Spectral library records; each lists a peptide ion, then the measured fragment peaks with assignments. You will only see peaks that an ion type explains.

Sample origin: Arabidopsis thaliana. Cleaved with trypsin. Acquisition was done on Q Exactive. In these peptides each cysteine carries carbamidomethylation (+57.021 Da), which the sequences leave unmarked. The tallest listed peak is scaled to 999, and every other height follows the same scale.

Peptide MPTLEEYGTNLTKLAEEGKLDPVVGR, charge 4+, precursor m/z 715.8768
mz = 527.327 | height = 999 | id = y5
mz = 535.303 | height = 81 | id = y10^2+
mz = 635.342 | height = 155 | id = y12^2+
mz = 642.358 | height = 259 | id = y6
mz = 666.370 | height = 55 | id = y19^3+
mz = 683.111 | height = 465 | id = y25^4+
mz = 691.887 | height = 195 | id = y13^2+
mz = 701.323 | height = 51 | id = b6
mz = 711.615 | height = 69 | id = precursor-NH3^4+
mz = 720.724 | height = 175 | id = y20^3+
mz = 755.441 | height = 369 | id = y7
mz = 763.744 | height = 149 | id = y21^3+
mz = 844.450 | height = 228 | id = y23^3+
mz = 862.995 | height = 107 | id = y16^2+
mz = 878.134 | height = 275 | id = y24^3+
mz = 910.483 | height = 300 | id = y25^3+
mz = 920.011 | height = 60 | id = y17^2+
mz = 940.549 | height = 79 | id = y9
mz = 970.547 | height = 39 | id = y18^2+
mz = 999.057 | height = 381 | id = y19^2+
mz = 1069.598 | height = 111 | id = y10
mz = 1080.592 | height = 244 | id = y20^2+
mz = 1145.104 | height = 190 | id = y21^2+
mz = 1198.643 | height = 103 | id = y11
mz = 1209.627 | height = 232 | id = y22^2+
mz = 1269.685 | height = 166 | id = y12
ID confidence: almost certain, 99%

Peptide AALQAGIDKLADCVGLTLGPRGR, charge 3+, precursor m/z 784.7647
mz = 384.230 | height = 52 | id = b4
mz = 455.261 | height = 26 | id = b5
mz = 593.331 | height = 168 | id = y11^2+
mz = 650.837 | height = 51 | id = y12^2+
mz = 686.360 | height = 84 | id = y13^2+
mz = 699.709 | height = 126 | id = y20^3+
mz = 742.900 | height = 111 | id = y14^2+
mz = 761.089 | height = 89 | id = y22^3+
mz = 806.948 | height = 262 | id = y15^2+
mz = 840.437 | height = 29 | id = b17-H2O^2+
mz = 864.464 | height = 313 | id = y16^2+
mz = 912.485 | height = 27 | id = y17-NH3^2+
mz = 921.000 | height = 104 | id = y17^2+
mz = 940.995 | height = 29 | id = y18-NH3^2+
mz = 949.517 | height = 868 | id = y18^2+
mz = 985.035 | height = 999 | id = y19^2+
mz = 1040.554 | height = 272 | id = y20-NH3^2+
mz = 1049.065 | height = 297 | id = y20^2+
mz = 1105.609 | height = 95 | id = y21^2+
mz = 1185.654 | height = 103 | id = y11
ID confidence: almost certain, 99%